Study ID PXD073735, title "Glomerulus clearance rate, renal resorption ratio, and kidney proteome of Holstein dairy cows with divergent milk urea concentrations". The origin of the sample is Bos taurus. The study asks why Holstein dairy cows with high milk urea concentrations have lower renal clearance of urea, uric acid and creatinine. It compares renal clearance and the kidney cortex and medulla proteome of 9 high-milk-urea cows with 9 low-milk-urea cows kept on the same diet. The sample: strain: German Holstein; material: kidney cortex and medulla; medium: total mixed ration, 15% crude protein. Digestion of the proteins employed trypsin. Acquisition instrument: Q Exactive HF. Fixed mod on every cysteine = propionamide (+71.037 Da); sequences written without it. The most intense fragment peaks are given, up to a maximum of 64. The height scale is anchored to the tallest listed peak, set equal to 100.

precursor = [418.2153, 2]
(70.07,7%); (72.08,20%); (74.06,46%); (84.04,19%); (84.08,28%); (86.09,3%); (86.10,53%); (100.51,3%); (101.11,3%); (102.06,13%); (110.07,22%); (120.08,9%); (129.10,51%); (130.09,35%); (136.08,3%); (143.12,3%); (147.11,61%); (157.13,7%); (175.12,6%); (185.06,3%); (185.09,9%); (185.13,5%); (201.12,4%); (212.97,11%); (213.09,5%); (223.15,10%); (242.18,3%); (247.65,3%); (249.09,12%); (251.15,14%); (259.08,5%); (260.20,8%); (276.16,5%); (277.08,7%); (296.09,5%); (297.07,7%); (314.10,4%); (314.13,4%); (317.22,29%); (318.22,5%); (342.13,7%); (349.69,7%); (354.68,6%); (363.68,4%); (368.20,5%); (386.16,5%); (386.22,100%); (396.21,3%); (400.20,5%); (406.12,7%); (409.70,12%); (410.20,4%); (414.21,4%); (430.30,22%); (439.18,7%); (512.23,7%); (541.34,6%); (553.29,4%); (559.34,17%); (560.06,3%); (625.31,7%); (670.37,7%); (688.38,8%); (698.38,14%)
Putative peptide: M[+15.9949]EEIGLK 99%
Modified residues: oxidation on M1 | Elemental formula: C35H62N8O13S | Theoretical neutral mass: 834.4157 Da | Bonds covered: 6 of 6 | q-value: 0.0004 | Protein match: PRA1 family protein 3 (ARL6IP5, Q5E9M1) | Protein positions: 152-158 | Organism: Bos taurus | Precursor neutral mass: 834.416 Da | Residues the ladder does not order: none
Annotation: immonium E-H2O (84.04) | immonium K-NH3 (84.08) | immonium L/I (86.10) | immonium K (101.11) | immonium E (102.06) | y1-H2O+ (129.10) | y1-NH3+ (130.09) | y1+ (147.11) | b2-CH4SO+ (213.09) | a2+ (249.09) | b2-H2O+ (259.08) | y2+ (260.20) | b2+ (277.08) | y3+ (317.22) | b3-CH4SO+ (342.13) | parent-CH4SO++ (386.22) | b3+ (406.12) | parent-NH3++ (409.70) | y4+ (430.30) | b5-CH4SO+ (512.23) | y5-H2O+ (541.34) | y5+ (559.34) | y6-H2O+ (670.37) | y6+ (688.38)